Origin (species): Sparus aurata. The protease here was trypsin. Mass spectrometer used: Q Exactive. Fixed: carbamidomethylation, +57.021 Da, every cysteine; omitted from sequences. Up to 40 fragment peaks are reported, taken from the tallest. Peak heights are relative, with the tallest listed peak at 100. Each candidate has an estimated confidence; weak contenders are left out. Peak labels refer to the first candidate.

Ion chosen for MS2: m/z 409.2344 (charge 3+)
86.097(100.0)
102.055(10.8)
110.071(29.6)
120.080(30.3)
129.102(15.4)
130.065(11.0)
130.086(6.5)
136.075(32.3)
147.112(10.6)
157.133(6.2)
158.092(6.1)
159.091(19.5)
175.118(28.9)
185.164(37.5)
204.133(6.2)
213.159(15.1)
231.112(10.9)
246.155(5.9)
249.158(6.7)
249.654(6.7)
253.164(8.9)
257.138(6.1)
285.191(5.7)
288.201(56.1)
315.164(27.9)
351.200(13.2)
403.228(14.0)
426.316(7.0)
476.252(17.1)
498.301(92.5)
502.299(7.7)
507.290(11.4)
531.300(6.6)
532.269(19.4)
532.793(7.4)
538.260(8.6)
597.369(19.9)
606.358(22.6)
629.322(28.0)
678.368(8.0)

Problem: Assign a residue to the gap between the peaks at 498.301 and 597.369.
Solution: Observed difference: 99.068. Matching residue: valine (V). Residue mass: 99.068.

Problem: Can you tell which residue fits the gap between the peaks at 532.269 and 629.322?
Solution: The gap is 97.053, which matches proline (P), residue mass 97.053.

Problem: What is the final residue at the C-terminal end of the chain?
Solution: Arginine [R].

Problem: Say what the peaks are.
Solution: 175.118 (y_1), 288.201 (y_2), 403.228 (y_3), 532.269 (y_4), 629.322 (y_5), 315.164 (y_5 2+), 498.301 (b_4), 249.654 (b_4 2+), 597.369 (b_5), 158.092 (y_1-NH3), 253.164 (b_2-NH3), 86.097 (imm(L/I)), 102.055 (imm(E))

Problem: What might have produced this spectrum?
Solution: IRLDVPEDLR 0.99

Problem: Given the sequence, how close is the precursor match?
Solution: The error is -1.0 ppm, given a calculated m/z of 409.2348.